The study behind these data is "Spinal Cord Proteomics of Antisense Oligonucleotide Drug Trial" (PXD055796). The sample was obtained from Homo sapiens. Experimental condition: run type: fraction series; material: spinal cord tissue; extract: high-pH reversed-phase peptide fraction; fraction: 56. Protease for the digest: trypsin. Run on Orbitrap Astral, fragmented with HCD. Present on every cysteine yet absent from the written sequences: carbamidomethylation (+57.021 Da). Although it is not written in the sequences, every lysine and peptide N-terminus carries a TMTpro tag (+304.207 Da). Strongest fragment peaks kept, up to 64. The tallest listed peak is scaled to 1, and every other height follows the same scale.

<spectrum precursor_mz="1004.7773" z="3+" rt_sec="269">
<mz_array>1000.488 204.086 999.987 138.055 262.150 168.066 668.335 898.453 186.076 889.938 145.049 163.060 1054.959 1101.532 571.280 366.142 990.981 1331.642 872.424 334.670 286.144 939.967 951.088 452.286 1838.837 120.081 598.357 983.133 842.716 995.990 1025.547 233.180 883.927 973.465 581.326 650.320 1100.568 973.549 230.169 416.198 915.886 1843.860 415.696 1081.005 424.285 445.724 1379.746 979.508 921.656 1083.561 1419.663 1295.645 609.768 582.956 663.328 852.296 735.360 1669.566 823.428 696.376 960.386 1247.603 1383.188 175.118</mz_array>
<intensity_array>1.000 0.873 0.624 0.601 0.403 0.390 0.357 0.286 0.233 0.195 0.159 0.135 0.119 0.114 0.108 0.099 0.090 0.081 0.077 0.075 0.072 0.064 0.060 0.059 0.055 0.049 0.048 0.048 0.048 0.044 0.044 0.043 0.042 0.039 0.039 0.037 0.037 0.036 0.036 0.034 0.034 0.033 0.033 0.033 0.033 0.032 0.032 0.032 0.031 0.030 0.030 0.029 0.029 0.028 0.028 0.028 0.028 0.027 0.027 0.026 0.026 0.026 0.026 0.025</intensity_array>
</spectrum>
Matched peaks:
| m/z | ion |
|---|---|
| 175.118 | y1 |
| 262.150 | y2 |
| 571.280 | y5 |
| 286.144 | y5^2 |
| 668.335 | y6 |
| 334.670 | y6^2 |
| 872.424 | y8 |
| 973.465 | y9 |
| 1101.532 | y10 |
| 452.286 | b1 |
| 581.326 | b2 |
| 823.428 | b4 |
| 650.320 | y6-H2O |
| 424.285 | a1 |
| 138.055 | HexNAc fragment |
| 168.066 | HexNAc-2H2O |
| 186.076 | HexNAc-H2O |
| 204.086 | HexNAc |
| 366.142 | HexHexNAc |
| 842.716 | Y4^3 |
| 898.453 | Y0^2 |
| 999.987 | Y1^2 |
| 120.081 | imm. F |
| 1000.488 | Y1^2+i |
Call: FEN[+1216.4229]QTGFPPPDSR
Probability correct: 90%
Could also be: none in contention
Modifications: an N-glycan of composition HexNAc2Hex5 on N3 | Calculated monoisotopic mass: 3011.3090 Da | Precursor error: +0.3 ppm | Intensity explained: 74% | Source protein: Versican core protein (VCAN, P13611) | Protein positions: 328-340 | Species: Homo sapiens | Residues the ladder does not order: G6-F7, P9-D11